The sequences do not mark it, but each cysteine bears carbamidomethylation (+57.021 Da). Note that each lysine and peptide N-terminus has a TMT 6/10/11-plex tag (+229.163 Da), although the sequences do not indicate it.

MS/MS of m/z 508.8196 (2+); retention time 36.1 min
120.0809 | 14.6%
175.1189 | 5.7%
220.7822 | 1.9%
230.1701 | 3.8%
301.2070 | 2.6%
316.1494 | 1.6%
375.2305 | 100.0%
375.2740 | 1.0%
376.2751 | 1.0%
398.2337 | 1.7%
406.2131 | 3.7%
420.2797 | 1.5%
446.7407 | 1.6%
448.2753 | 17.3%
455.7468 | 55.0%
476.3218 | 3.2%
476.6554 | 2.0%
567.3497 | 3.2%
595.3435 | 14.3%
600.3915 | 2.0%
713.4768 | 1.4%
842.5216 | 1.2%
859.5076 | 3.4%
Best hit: LSGLLER
Probability correct: 90%
Modified residues: only the fixed ones | Formula: C42[13C]4H82N11[15N]O13 | Calculated mass: 1015.6229 Da | Precursor mass error: +1.7 ppm | Bond coverage: 3 of 6 | Measured neutral mass: 1015.625 Da | Order not shown by the fragments: L1-L4
What each peak is:
- y(1), 175.1189
- cleaved tag, 230.1701
- b(4), 600.3915
- b(5), 713.4768
- b(6), 842.5216

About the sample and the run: Derived from Oceanidesulfovibrio marinus. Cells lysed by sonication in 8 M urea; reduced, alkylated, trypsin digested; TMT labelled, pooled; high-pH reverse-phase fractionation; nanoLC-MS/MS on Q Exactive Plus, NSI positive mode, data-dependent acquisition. Sample conditions: run type: fraction series; strain: CS1; material: cells. Protease for the digest: trypsin. Spectra from Q Exactive Plus, fragmentation method HCD.